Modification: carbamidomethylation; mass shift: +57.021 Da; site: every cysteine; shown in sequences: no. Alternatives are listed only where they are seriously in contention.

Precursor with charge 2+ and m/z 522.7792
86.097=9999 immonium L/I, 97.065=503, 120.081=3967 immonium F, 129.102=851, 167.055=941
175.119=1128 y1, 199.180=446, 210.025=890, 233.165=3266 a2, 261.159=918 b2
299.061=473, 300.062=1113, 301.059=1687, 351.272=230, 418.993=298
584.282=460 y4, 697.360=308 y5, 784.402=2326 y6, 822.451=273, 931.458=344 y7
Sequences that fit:
1. IFSLFFDR: 99%
Mods: none | Chemical formula: C52H73N11O12 | Monoisotopic mass: 1043.5440 Da | Error: -0.2 ppm | Explained intensity: 75% | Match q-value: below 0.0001 | Protein: Calexcitin-1 (cex-1, Q10131) | Position in protein: 33-40 | Species: Caenorhabditis elegans

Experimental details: Sample species: Caenorhabditis elegans. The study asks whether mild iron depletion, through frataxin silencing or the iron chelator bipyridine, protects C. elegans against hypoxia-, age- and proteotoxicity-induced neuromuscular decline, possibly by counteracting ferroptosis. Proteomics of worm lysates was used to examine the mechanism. Sample conditions: material: whole worms; extract: tryptic digest of worm lysate. The enzyme used for digestion was trypsin. Instrument used: Q Exactive.